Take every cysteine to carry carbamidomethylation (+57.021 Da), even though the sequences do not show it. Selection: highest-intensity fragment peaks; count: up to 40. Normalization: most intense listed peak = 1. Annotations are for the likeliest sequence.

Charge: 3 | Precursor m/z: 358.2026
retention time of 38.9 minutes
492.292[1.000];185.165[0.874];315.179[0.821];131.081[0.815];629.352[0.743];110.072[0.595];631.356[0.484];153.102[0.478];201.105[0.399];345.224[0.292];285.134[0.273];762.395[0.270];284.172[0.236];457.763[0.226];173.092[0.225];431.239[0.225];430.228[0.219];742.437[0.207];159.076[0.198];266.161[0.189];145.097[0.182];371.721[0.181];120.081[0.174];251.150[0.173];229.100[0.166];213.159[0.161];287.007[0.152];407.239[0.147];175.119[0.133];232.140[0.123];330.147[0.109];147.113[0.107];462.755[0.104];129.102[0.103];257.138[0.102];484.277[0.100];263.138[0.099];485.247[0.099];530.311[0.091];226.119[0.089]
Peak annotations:
mz,ion
175.12,y1
232.14,y2
345.22,y3
492.29,y4
629.35,y5
315.18,y5++
742.44,y6
371.72,y6++
407.24,y7++
457.76,y8++
159.08,b2
484.28,y9-H2O++
131.08,a2
145.10,int. AT-CO
173.09,int. AT
251.15,int. LH
257.14,int. HF-CO
285.13,int. HF
110.07,immonium H
120.08,immonium F
Suggested sequence: SATALHFLGR (confidence 99%)
Theoretical neutral mass: 1071.5825 Da | Precursor mass error: +3.2 ppm | From protein: Angiotensinogen (AGT, P01019) | Residues: 459-468 | Species: Homo sapiens | Neutral mass: 1071.586 Da

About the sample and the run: Sample source (organism): Homo sapiens. Fragmentation was carried out by HCD.